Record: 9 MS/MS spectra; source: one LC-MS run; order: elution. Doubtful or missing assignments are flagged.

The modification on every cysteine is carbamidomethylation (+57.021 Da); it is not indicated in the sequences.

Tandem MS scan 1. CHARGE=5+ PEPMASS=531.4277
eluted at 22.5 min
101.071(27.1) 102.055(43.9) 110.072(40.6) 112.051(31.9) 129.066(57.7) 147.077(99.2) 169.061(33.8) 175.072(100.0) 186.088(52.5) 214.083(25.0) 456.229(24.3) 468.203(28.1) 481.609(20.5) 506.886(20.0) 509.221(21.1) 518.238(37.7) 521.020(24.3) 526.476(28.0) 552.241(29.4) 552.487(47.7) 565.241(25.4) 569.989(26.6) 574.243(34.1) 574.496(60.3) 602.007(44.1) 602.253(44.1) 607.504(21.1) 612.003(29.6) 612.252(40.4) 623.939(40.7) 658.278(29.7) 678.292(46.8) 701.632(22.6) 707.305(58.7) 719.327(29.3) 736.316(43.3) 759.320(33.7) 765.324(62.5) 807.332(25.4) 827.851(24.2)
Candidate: SSGQSSSYSQHGSGSGHSSGYGQHGSR
Match probability: 0.90
Other contenders: none
Modified residues: none
Bond coverage: 10 of 26
Taxon: Homo sapiens
Residues whose order the peaks leave open: G3-Q4, S9-Q10, G12-H17, S18-Q23, H24-R27
Matched peaks: 175.072 b2, 147.077 a2, 765.324 y23+++, 707.305 y21+++, 186.088 GQ internal, 678.292 y20+++, 736.316 y22+++, 623.939 y19+++, 110.072 imm(H), 518.238 y10++, 759.320 y16++, 552.241 y17+++, 101.071 imm(Q), 214.083 b3-H2O, 456.229 y4, 827.851 y17++, 509.221 y10-H2O++

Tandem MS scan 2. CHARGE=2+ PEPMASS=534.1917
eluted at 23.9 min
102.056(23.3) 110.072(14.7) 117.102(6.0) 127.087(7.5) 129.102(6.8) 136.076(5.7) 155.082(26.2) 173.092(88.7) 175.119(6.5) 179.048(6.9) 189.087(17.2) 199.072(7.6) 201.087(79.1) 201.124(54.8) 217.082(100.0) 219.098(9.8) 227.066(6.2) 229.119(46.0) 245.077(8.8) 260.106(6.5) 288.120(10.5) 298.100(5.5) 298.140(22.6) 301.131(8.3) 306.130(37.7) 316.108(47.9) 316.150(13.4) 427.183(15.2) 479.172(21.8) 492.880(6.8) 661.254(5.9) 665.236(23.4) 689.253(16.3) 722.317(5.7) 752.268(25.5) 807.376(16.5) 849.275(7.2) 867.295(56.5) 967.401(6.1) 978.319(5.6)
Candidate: AEDSGEYHC
Match probability: 0.99
Other contenders: none
Modified residues: only the fixed ones
Bond coverage: 5 of 8
Taxon: Homo sapiens
Residues whose order the peaks leave open: A1-E2, D3-S4, G5-E6
Matched peaks: 217.082 ED-CO internal, 173.092 a2, 201.087 b2, 867.295 y7, 752.268 b7, 665.236 y5, 102.056 imm(E), 479.172 y3, 110.072 imm(H), 288.120 a3, 245.077 ED internal, 301.131 YH internal, 179.048 y1, 227.066 ED-H2O internal, 136.076 imm(Y), 978.319 y8-H2O, 298.100 b3-H2O

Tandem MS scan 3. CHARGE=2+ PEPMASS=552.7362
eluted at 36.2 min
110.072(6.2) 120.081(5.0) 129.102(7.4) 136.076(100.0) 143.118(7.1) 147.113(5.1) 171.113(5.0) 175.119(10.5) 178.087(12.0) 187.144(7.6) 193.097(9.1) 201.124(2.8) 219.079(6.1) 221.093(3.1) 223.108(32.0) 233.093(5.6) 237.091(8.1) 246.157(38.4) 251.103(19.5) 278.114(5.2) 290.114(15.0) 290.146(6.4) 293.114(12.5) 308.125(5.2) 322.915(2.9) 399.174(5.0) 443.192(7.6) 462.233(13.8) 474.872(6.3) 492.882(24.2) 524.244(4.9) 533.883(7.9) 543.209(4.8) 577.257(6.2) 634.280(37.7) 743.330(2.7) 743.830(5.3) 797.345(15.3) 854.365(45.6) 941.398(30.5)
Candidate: YSGYGDTDAR
Match probability: 0.99
Other contenders: none
Modified residues: none
Bond coverage: 8 of 9
Taxon: Homo sapiens
Residues whose order the peaks leave open: T7-D8
Matched peaks: 136.076 imm(Y), 854.365 y8, 246.157 y2, 634.280 y6, 223.108 a2, 941.398 y9, 251.103 b2, 797.345 y7, 290.114 b3-H2O, 462.233 y4, 175.119 y1, 193.097 GY-CO internal, 577.257 y5, 233.093 b2-H2O, 278.114 GYG internal, 308.125 b3, 399.174 y7++, 221.093 GY internal

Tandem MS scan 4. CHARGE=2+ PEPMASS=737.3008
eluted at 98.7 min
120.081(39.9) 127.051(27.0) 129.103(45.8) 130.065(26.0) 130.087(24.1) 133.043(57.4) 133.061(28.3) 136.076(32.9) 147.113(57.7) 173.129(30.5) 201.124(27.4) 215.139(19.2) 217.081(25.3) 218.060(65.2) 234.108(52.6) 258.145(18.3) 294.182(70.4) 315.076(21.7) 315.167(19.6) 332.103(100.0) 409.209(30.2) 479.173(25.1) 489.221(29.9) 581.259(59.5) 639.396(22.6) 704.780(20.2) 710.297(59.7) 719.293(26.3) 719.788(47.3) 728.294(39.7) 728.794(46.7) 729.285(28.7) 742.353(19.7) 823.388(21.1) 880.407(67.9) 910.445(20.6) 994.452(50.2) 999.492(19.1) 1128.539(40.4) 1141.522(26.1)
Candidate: CGNFNGLEGDDFK at M+1
Match probability: 0.75
Other contenders: CGNFN[Deamidated]GLEGDDFK [0.15]; another sequence or form [0.10]
Taxon: Homo sapiens
Matched peaks under the best match: 332.103 b3, 294.182 y2, 880.407 y8, 218.060 b2, 710.297 y6, 581.259 y5, 147.113 y1, 133.043 a1, 994.452 y9, 728.794 precursor-NH3++ 13C, 129.103 y1-H2O, 120.081 imm(F), 728.294 precursor-NH3++, 409.209 y3, 1141.522 y10, 479.173 b4, 130.087 y1-NH3, 315.076 b3-NH3, 823.388 y7

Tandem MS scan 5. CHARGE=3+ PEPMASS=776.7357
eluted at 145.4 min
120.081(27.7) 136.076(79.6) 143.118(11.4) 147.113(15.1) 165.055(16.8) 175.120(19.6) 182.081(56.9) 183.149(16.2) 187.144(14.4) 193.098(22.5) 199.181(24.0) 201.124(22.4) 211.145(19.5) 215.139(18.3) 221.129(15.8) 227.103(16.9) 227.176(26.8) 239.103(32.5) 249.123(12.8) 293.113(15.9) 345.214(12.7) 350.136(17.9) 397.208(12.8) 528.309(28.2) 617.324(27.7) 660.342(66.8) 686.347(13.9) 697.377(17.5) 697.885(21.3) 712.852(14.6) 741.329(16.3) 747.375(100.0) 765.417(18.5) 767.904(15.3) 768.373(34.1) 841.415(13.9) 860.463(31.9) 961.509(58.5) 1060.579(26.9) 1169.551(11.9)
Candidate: LLEATPDTPACVVTLSGNQSVR
Match probability: 0.90
Other contenders: none
Modified residues: only the fixed ones
Bond coverage: 9 of 21
Taxon: Homo sapiens
Residues whose order the peaks leave open: E3-T5, P6-C11, G17-V21
Matched peaks: 747.375 y7, 660.342 y6, 961.509 y9, 860.463 y8, 528.309 b5, 1060.579 y10, 227.176 b2, 199.181 a2, 175.120 y1, 1169.551 b11

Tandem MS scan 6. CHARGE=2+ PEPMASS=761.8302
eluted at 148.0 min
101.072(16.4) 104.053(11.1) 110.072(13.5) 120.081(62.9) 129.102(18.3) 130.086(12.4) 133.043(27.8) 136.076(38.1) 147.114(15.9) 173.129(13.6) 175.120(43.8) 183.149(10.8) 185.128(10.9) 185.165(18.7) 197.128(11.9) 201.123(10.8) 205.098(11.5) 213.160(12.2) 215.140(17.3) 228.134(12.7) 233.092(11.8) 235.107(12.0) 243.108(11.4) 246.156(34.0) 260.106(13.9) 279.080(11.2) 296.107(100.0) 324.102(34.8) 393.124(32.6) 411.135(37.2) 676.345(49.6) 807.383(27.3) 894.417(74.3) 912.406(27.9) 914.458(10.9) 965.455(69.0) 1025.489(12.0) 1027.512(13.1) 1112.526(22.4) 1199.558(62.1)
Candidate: CYSFASMGMLEAR
Match probability: 0.99
Other contenders: none
Modified residues: only the fixed ones
Bond coverage: 8 of 12
Taxon: Homo sapiens
Residues whose order the peaks leave open: C1-Y2, G8-E11
Matched peaks: 296.107 a2, 894.417 y8, 965.455 y9, 120.081 imm(F), 1199.558 y11, 676.345 y6, 175.120 y1, 136.076 imm(Y), 411.135 b3, 324.102 b2, 246.156 y2, 393.124 b3-H2O, 133.043 a1, 807.383 y7, 1112.526 y10, 235.107 SF internal, 104.053 imm(M)

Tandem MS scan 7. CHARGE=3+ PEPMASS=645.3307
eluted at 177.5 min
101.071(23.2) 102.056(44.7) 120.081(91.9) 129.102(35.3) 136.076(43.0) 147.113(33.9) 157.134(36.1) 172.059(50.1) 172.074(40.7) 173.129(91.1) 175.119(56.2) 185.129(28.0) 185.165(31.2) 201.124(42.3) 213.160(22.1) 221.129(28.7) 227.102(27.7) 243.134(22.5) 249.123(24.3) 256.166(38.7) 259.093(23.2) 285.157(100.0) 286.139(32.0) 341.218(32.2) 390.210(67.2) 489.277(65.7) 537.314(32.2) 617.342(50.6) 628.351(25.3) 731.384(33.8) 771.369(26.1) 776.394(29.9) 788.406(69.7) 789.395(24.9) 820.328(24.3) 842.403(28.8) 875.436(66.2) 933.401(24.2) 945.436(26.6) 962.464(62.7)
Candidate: NGLIDAFGALSSGNGAVSQR
Match probability: 0.99
Other contenders: none
Modified residues: none
Bond coverage: 10 of 19
Taxon: Homo sapiens
Residues whose order the peaks leave open: N1-G2, I4-F7, A9-L10, S12-N14, G15-A16, S18-Q19
Matched peaks: 285.157 b3, 120.081 imm(F), 173.129 LS-CO internal, 788.406 b8, 390.210 y3, 875.436 y9, 489.277 y4, 962.464 y10, 175.119 y1, 617.342 y6, 201.124 LS internal, 172.074 b2, 157.134 AL-CO internal, 731.384 b7, 842.403 b9-NH3, 185.129 AL internal, 945.436 y10-NH3, 771.369 b8-NH3, 101.071 imm(Q)

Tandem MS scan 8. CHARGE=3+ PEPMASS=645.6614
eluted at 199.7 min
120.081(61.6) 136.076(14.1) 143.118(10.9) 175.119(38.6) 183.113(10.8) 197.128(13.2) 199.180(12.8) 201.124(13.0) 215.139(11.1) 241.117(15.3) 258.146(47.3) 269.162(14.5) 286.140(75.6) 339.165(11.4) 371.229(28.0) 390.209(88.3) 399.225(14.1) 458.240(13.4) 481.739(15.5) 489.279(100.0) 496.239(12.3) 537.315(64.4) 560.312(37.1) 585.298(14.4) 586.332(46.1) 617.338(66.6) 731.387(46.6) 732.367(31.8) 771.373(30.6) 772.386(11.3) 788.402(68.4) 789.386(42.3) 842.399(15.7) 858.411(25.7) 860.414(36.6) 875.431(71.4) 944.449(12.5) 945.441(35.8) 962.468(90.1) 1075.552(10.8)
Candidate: N[Deamidated]GLIDAFGALSSGNGAVSQR
Match probability: 0.99
Other contenders: none
Modified residues: deamidation on N1
Bond coverage: 15 of 19
Taxon: Homo sapiens
Residues whose order the peaks leave open: N1-L3, D5-A6, S18-Q19
Matched peaks: 489.279 y4, 962.468 y10, 390.209 y3, 286.140 b3, 875.431 y9, 788.402 y8, 617.338 y6, 120.081 imm(F), 258.146 a3, 731.387 y7, 789.386 b8, 175.119 y1, 560.312 y5, 860.414 b9, 945.441 y10-NH3, 732.367 b7, 771.373 b8-H2O, 371.229 a4, 858.411 y9-NH3, 842.399 b9-H2O, 481.739 y10++, 585.298 b6, 399.225 b4, 201.124 LS internal, 944.449 y10-H2O, 496.239 b5-H2O, 183.113 LS-H2O internal, 1075.552 y11

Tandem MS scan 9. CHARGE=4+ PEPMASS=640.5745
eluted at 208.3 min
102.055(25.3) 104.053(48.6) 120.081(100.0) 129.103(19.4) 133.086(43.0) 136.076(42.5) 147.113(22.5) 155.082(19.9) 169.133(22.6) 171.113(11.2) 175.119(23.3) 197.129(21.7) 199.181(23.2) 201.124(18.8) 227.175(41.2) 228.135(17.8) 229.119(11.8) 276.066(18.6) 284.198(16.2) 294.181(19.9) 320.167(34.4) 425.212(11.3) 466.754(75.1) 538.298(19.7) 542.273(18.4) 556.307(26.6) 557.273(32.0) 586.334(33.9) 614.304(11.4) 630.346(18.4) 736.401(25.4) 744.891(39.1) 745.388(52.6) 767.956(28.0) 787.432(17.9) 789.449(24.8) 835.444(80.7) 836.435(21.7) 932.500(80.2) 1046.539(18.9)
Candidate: QLNSLPTMEGPPTFNPPVPYFGR
Match probability: 0.90
Other contenders: none
Modified residues: none
Bond coverage: 8 of 22
Taxon: Homo sapiens
Residues whose order the peaks leave open: Q1-L5, P6-G10, P11-F14, P17-V18, Y20-G22
Matched peaks: 120.081 imm(F), 835.444 y7, 932.500 y8, 466.754 y8++, 745.388 y13++ 13C, 104.053 imm(M), 136.076 imm(Y), 744.891 y13++, 320.167 y5++, 557.273 PPTFN internal, 556.307 b5, 736.401 b7-H2O, 102.055 imm(E), 175.119 y1, 169.133 PV-CO internal, 197.129 PV internal, 155.082 GP internal, 294.181 PPV internal, 538.298 b5-H2O, 1046.539 y9, 201.124 SL internal, 542.273 y4, 228.135 LN internal, 425.212 b4-H2O

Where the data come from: Sample species: Homo sapiens. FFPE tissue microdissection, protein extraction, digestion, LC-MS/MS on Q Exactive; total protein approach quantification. Conditions of this sample: material: colorectal tissue, microdissected cells (FFPE); clinical group: normal mucosa. Peptides were fragmented with HCD.